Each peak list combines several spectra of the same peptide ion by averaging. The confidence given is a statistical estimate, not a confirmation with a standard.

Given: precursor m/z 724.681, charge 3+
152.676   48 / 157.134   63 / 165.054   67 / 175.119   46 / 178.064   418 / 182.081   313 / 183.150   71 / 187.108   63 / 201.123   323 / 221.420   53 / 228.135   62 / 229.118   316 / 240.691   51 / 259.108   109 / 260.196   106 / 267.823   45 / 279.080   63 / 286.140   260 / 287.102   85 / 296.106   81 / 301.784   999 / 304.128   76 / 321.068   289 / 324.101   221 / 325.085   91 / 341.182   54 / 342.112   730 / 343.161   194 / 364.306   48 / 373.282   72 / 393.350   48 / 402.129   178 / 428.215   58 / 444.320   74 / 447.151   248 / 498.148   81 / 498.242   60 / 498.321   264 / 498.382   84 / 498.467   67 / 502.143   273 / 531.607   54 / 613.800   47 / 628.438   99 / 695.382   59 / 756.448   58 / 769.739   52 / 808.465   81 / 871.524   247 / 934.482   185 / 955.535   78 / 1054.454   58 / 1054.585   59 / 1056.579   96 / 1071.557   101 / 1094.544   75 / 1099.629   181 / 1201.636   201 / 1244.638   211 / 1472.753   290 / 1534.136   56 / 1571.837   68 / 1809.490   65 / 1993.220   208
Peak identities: 182.081 y1, 342.112 y2, 502.143 y3, 229.118 b2, 286.140 b3, 934.482 b8, 1201.636 b11, 1472.753 b14, 1571.837 b15, 324.101 y2-H2O, 201.123 a2, 228.135 internal AVG, 343.161 internal AVGD
Ranking:
1. VEGMTFLRPVAVGDVVC[Carbamidomethyl]C[Carbamidomethyl]Y (99%)
Formula: C95H150N24O28S3
Calculated mass: 2171.0214 Da
Cleavages seen: 9 of 18
From protein: Acyl-CoA thioester hydrolase YciA (yciA, P0A8Z0)
Position in protein: 59-77
Protein's organism: Escherichia coli
Stretches of unproven order: V1-E2, M4-R8, P9-A11, V12-D14

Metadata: Sample species: Escherichia coli. Fragmentation was carried out by HCD.